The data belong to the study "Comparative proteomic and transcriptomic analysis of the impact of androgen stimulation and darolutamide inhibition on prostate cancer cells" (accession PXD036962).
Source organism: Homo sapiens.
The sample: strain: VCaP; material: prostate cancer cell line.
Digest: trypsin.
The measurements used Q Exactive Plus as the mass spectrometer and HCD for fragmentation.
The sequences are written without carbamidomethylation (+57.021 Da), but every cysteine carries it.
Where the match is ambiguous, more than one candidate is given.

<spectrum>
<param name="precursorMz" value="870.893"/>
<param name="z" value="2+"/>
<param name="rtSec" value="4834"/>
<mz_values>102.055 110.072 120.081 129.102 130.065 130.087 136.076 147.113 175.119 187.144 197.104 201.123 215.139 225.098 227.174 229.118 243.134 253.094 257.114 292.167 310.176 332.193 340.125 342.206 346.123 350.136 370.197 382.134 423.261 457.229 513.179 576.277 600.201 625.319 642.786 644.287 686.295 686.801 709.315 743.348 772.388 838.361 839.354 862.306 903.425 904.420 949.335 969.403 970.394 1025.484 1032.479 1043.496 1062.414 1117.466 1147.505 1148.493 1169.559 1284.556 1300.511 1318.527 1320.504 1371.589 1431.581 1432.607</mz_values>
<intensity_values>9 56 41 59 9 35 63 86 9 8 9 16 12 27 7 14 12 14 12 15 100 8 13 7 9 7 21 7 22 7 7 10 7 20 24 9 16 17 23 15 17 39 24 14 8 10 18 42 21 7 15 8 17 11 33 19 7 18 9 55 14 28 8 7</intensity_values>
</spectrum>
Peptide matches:
  (+27.99)-DLISHDEMFSDIYK (0.85)
Formula: C77H113N17O27S
Explained intensity: 78%
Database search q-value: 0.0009
Taxon: Homo sapiens
Peaks accounted for: 147.113 [y1], 310.176 [y2], 423.261 [y3], 625.319 [y5], 772.388 [y6], 903.425 [y7], 1032.479 [y8], 1147.505 [y9], 1284.556 [y10], 642.786 [y10++], 1371.589 [y11], 686.295 [y11++], 257.114 [b2], 370.197 [b3], 457.229 [b4], 709.315 [b6], 838.361 [b7], 969.403 [b8], 1318.527 [b11], 129.102 [y1-H2O], 130.087 [y1-NH3], 292.167 [y2-H2O], 576.277 [b5-H2O], 1300.511 [b11-H2O], 229.118 [a2], 342.206 [a3], 197.104 [int. SH-CO], 201.123 [int. IS], 225.098 [int. SH], 227.174 [int. LI], 253.094 [int. HD], 340.125 [int. SHD], 350.136 [int. FSD], 382.134 [int. HDE], 513.179 [int. HDEM], 102.055 [imm(E)], 110.072 [imm(H)], 120.081 [imm(F)], 136.076 [imm(Y)], 686.801 [y11++ M+1]